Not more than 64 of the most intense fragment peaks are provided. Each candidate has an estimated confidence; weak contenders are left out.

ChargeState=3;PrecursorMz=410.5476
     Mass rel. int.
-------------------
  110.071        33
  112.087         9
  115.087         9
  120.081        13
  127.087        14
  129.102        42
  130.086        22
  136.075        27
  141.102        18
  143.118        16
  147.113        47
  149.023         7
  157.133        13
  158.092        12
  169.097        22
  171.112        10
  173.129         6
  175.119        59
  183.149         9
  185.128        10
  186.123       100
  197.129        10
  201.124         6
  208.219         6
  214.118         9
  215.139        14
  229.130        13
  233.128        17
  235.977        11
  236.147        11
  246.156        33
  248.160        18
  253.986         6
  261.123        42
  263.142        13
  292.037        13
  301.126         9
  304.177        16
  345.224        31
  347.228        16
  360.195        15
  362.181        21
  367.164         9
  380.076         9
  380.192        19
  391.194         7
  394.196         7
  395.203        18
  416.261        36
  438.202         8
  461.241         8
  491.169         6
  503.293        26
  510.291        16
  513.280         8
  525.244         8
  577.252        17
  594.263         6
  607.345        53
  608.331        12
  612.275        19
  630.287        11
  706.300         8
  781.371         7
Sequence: ELHYSPSAVAR
Chance of being right: 99%
Modifications: none
Calculated mass: 1228.6200 Da
Precursor error: +0.8 ppm
Fragment annotation:
* 110.071 = Imm-H
* 112.087 = Imm-R-NH3
* 136.075 = Imm-Y
* 158.092 = y(1)-NH3
* 175.119 = y(1)
* 215.139 = a(2)
* 229.130 = y(2)-NH3
* 246.156 = y(2)
* 345.224 = y(3)
* 362.181 = b(3)-H2O
* 380.192 = b(3)
* 416.261 = y(4)
* 503.293 = y(5)
* 525.244 = b(4)-H2O
* 612.275 = b(5)-H2O
* 630.287 = b(5)

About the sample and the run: enzyme=trypsin. Spectra from Q Exactive, fragmentation method HCD.